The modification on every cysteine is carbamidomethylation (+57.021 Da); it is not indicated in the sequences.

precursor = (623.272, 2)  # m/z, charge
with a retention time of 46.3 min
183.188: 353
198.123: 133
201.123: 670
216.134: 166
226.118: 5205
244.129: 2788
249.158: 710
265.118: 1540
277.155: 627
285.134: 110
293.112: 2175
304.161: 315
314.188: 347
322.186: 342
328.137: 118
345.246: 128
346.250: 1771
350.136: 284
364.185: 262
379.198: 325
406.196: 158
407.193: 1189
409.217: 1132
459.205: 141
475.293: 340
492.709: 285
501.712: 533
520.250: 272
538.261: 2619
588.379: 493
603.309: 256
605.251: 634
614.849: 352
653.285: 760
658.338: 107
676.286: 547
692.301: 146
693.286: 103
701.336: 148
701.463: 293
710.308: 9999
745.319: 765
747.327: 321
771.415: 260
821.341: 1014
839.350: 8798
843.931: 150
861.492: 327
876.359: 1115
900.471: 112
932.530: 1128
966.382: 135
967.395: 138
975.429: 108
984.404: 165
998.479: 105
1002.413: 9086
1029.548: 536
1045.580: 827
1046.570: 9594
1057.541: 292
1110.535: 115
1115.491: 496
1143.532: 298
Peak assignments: 322.19: y_2 +FR, 409.22: y_3 +S, 538.26: y_4 +E, 653.29: y_5 +D, 710.31: y_6 +G, 839.35: y_7 +E, 1002.41: y_8 +Y, 501.71: y_8^2+, 1115.49: y_9 +I, 244.13: b_2 +[Carbamyl]-SI, 407.19: b_3 +Y, 520.25: y_4-18, 692.30: y_6-18, 693.29: y_6-17, 821.34: y_7-18, 984.40: y_8-18, 492.71: y_8-18^2+, 226.12: b_2-18, 216.13: a_2, 379.20: a_3, 249.16: int. IY-28, 265.12: int. YE-28, 277.16: int. IY, 293.11: int. YE, 350.14: int. YEG, 406.20: int. IYE
Proposed peptide: [Carbamyl]-SIYEGDESFR
Confidence: firm
Mods: carbamylation on the N-terminus; Molecular formula: C53H76N14O21; Matched intensity: 68%; Observed mass: 1244.529 Da

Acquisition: The biological source of the sample is Homo sapiens. Experimental condition: strain: BT-474; material: cultured breast cancer cells; extract: full proteome, hydrophilic strong anion exchange fractionation; fraction: 22. Proteolytic enzyme: trypsin. Fragmentation technique: HCD.